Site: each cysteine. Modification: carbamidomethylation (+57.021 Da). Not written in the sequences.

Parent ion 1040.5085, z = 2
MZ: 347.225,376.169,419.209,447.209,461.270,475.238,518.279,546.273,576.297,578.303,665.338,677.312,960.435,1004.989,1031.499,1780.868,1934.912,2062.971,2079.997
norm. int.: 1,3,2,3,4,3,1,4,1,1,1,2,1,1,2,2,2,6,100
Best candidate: APMFVMGVNHEKYDNSLK
Assignment confidence: 90%
Chemical formula: C92H142N24O27S2; Calculated monoisotopic mass: 2078.9918 Da; Precursor mass error: +5.1 ppm; Share of listed intensity explained: 87%; Bonds covered: 8 of 17; From protein: Glyceraldehyde-3-phosphate dehydrogenase (GAPDH, P04406); Location: 128-145; Organism: Homo sapiens; Peptide ends: one end was not made by the enzyme; Residues the ladder does not order: P2-M3, G7-Y13, S16-K18
Peak labels:
- y3, 347.23
- a4, 419.21
- b4, 447.21
- y4, 461.27
- a5, 518.28
- b5, 546.27
- y5, 576.30
- b6, 677.31
- y17(2+), 1004.99
- prec-H2O(2+), 1031.50
- y15, 1780.87
- prec, 2080.00

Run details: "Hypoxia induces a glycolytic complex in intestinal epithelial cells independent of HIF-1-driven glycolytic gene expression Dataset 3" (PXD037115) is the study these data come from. Species of origin: Homo sapiens. Digestion was done with trypsin. What were the spectra measured on? Q Exactive. Processing: isotope clusters collapsed and converted to charge 1; other peaks left as measured.